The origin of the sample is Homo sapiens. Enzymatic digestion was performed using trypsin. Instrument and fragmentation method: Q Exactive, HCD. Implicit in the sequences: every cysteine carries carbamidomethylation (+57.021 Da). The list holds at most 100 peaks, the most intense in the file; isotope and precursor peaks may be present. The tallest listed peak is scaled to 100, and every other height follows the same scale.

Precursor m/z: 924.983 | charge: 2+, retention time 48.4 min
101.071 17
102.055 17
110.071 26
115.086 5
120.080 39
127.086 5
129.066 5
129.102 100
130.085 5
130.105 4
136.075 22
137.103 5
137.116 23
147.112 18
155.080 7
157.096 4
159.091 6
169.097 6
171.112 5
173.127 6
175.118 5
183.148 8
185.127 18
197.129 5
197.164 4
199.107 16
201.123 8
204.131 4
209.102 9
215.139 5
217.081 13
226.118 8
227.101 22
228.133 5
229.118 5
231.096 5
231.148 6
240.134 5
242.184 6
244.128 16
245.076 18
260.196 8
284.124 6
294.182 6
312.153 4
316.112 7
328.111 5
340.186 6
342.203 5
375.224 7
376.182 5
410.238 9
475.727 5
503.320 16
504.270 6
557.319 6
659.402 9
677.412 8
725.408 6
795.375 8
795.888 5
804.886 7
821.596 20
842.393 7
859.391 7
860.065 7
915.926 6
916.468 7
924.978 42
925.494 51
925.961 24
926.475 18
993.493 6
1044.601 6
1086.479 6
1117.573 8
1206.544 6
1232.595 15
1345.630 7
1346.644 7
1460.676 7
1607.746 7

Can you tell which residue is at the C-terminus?
K, lysine.

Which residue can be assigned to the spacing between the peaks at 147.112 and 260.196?
The gap comes to 113.084. The residue that fits is leucine or isoleucine (L/I), residue mass 113.084.

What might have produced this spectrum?
KIFDIDEAEEGVKDLK (near certain, 99%)

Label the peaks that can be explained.
147.112 = y1 | 260.196 = y2 | 375.224 = y3 | 503.320 = y4 | 659.402 = y6 | 1117.573 = y10 | 1232.595 = y11 | 1607.746 = y14 | 242.184 = b2 | 1346.644 = b12 | 795.375 = b14²⁺ | 129.102 = y1-H2O | 130.085 = y1-NH3 | 795.888 = y14-NH3²⁺ | 916.468 = parent-NH3²⁺ | 924.978 = parent²⁺ | 316.112 = internal DEA | 376.182 = internal IFD | 102.055 = immonium E | 120.080 = immonium F | 130.105 = y1-H2O+i

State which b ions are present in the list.
b2, b12 and b14.

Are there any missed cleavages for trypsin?
The peptide has 2, after K1 and K13.

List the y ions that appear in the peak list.
y1, y2, y3, y4, y6, y10, y11 and y14.

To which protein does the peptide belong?
Eukaryotic translation initiation factor 2 subunit 2 (EIF2S2, P20042), residues 87 to 102.